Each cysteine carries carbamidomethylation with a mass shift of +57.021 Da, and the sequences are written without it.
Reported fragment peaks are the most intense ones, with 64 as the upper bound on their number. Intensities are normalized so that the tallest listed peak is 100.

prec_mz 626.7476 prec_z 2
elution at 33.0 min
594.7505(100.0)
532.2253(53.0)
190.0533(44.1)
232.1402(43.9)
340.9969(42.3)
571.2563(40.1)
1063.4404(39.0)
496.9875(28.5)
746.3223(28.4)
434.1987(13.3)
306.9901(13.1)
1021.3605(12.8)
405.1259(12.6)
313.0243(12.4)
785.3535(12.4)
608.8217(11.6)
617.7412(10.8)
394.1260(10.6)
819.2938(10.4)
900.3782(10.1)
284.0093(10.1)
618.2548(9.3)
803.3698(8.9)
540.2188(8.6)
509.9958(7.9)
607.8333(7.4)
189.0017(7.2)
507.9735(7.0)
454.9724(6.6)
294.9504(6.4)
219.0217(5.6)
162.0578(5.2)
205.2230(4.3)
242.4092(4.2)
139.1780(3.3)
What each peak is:
- 232.1402: y2
- 434.1987: y4
- 571.2563: y5
- 785.3535: y7
- 900.3782: y8
- 1063.4404: y9
- 532.2253: y9^2+
- 190.0533: b1
- 819.2938: b6
- 1021.3605: b8
- 162.0578: a1
- 594.7505: parent-64^2+
- 617.7412: parent-18^2+
- 394.1260: internal YDD
Putative IDs:
#1 (ac)-M(ox)YDDVHSDGR - 99%
Mods: acetylation on the N-terminus and oxidation on M1 | Elemental formula: C50H73N15O21S | Monoisotopic mass: 1251.4826 Da

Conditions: Species of origin: Homo sapiens. The method of fragmentation was HCD.